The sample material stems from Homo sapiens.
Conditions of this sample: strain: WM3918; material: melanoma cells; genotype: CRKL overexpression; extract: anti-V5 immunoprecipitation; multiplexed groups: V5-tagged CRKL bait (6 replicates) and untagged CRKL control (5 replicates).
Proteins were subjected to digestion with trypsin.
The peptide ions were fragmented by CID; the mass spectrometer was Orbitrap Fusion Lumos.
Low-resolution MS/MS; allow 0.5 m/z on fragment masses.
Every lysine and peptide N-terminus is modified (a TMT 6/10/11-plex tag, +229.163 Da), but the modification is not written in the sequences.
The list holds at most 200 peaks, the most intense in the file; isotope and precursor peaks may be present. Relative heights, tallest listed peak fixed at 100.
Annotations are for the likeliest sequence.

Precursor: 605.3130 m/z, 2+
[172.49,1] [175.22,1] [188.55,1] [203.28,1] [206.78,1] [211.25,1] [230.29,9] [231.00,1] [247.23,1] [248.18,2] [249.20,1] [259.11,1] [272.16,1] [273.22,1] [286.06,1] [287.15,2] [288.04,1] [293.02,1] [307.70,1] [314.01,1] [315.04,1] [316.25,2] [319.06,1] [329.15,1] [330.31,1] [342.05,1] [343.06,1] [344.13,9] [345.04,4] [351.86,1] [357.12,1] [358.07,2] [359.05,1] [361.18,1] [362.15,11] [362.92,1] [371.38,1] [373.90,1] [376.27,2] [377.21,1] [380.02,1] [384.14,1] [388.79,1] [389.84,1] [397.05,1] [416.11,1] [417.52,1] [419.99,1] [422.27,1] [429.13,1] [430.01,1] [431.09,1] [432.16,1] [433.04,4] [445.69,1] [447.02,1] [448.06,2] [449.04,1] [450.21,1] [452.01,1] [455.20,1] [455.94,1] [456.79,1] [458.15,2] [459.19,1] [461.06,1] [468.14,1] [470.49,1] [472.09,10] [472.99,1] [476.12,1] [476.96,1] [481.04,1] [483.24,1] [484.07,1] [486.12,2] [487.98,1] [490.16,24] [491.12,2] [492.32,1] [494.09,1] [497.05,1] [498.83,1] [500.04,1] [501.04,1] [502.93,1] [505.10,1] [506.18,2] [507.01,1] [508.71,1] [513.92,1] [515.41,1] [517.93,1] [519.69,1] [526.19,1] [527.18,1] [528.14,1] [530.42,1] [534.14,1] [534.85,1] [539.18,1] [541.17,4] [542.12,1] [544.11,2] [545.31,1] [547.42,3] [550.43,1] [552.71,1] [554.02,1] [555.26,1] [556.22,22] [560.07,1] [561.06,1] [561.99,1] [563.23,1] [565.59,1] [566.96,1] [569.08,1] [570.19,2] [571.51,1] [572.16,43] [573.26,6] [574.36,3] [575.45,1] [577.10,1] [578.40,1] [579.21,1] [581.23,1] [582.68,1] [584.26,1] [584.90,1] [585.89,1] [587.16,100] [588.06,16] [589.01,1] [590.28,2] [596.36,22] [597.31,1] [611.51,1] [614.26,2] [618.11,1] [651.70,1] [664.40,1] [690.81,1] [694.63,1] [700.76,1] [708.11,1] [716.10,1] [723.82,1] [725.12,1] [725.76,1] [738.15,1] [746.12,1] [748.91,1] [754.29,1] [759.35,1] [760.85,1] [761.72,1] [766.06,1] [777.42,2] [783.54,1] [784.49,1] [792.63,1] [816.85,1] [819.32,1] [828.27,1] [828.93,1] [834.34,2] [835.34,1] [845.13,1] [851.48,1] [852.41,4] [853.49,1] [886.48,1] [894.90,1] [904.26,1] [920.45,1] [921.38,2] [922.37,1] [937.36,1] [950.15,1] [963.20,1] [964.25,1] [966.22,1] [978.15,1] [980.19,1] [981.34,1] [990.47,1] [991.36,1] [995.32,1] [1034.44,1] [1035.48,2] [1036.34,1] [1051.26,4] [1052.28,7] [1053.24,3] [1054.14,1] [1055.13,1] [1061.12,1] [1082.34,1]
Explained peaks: {"376.27": "y4", "433.04": "y5", "458.15": "a2", "614.26": "b3", "852.41": "y8", "853.49": "y8 isotope", "921.38": "b6", "922.37": "b6 isotope"}
Likeliest peptide: QQQYGSGGR
Posterior probability: 90%
Molecular formula: C47[13C]4H81N16[15N]O17
Calculated mass: 1208.6101 Da
Mass error: +1.1 ppm
Share of listed intensity explained: 4%
Species: Homo sapiens
Measured neutral mass: 1208.611 Da
Termini: one end was not made by the enzyme
Residues the ladder does not order: G7-R9